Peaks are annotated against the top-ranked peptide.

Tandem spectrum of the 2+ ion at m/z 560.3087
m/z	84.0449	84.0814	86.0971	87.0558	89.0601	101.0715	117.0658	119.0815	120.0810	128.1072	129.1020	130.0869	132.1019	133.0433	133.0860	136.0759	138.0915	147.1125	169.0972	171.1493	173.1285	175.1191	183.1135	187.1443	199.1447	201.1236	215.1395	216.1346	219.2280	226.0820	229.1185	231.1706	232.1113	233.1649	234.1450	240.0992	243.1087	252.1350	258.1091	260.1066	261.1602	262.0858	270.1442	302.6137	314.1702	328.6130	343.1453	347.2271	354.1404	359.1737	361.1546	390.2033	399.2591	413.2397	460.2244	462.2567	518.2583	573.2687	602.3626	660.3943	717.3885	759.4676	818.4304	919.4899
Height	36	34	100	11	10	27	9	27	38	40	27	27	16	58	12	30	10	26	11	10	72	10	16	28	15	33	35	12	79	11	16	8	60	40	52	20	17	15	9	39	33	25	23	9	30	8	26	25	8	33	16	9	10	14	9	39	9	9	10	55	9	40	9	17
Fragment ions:
84.0814  immonium K-NH3
86.0971  immonium L/I
129.1020  y1-H2O+
130.0869  y1-NH3+
133.0433  immonium C(cam)
147.1125  y1+
173.1285  a2+
183.1135  b2-H2O+
201.1236  b2+
216.1346  y2-H2O+
234.1450  y2+
314.1702  internal VVD
343.1453  b3-H2O+
347.2271  y3+
359.1737  internal C[+57.0215]VV
361.1546  b3+
413.2397  internal VVVD
460.2244  b4+
462.2567  y4+
660.3943  y6+
759.4676  y7+
919.4899  y8+
Peptide call: VTC[+57.0215]VVVDISK (near certain, 99%)
PTMs: carbamidomethylation on C3 | Elemental formula: C48H86N12O16S | Theoretical neutral mass: 1118.6005 Da | Precursor error: +2.1 ppm | Precursor neutral mass: 1118.603 Da

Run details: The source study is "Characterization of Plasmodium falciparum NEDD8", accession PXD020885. Sample species: Saccharomyces cerevisiae. The sample: strain: BY4741; material: anti-HA immunoprecipitate of cell lysate; genotype: wild type; treatment: anti-HA immunoprecipitation; medium: YPD; extract: in-gel tryptic digest. The proteins had been digested by trypsin. Spectra were acquired by HCD fragmentation; the instrument was Q Exactive HF.